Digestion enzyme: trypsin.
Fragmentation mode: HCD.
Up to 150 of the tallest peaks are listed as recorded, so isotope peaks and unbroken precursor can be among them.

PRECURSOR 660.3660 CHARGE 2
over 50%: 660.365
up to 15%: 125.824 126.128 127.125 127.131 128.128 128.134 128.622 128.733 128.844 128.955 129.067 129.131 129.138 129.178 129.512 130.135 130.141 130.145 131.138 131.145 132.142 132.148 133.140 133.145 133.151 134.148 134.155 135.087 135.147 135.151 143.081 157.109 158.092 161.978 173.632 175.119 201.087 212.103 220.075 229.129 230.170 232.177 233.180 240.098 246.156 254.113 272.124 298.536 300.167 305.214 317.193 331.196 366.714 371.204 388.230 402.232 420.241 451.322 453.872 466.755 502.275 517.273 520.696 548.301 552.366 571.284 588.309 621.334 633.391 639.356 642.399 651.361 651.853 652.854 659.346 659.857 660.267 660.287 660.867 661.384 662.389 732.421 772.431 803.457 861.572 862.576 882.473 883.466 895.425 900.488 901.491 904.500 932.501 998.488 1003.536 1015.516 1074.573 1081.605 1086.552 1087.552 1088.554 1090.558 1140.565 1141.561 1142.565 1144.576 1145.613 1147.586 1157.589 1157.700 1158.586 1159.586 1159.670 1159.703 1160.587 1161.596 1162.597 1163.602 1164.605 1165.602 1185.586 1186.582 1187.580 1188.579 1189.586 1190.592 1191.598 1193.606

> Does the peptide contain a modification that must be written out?
Yes, the peptide has a TMTpro tag on the N-terminus.

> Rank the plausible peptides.
[+304.2071]-DQLAAEAAAR
Certainty: 99%

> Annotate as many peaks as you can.
126.128  reporter
127.125  reporter
127.131  reporter
128.128  reporter
128.134  reporter
129.131  reporter
129.138  reporter
130.135  reporter
130.141  reporter
130.145  reporter
131.138  reporter
131.145  reporter
132.142  reporter
132.148  reporter
133.140  reporter
133.145  reporter
133.151  reporter
134.148  reporter
134.155  reporter
135.147  reporter
135.151  reporter
143.081  int AA
157.109  y_1-H2O
158.092  y_1-NH3
175.119  y_1
201.087  int AE
229.129  y_2-NH3
246.156  y_2
254.113  int AAE-H2O
272.124  int AAE
300.167  y_3-NH3
305.214  tag ion
317.193  y_3
371.204  y_4-NH3
388.230  y_4
420.241  b_1
517.273  y_5
548.301  b_2
571.284  y_6-NH3
588.309  y_6
633.391  a_3
651.361  prec-H2O²⁺
651.853  prec-NH3²⁺
660.365  prec²⁺
660.867  prec²⁺ M+1
732.421  b_4
772.431  y_8
803.457  b_5
882.473  y_9-H2O
883.466  y_9-NH3
900.488  y_9
901.491  y_9 M+1
904.500  a_6
932.501  b_6
1003.536  b_7
1074.573  b_8
1145.613  b_9

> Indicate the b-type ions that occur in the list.
b1, b2, b4, b5, b6, b7, b8 and b9.

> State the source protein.
Carboxyl-terminal PDZ ligand of neuronal nitric oxide synthase protein (Nos1ap, Q9D3A8), residues 315 to 324.

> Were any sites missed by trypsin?
Missed sites: 0.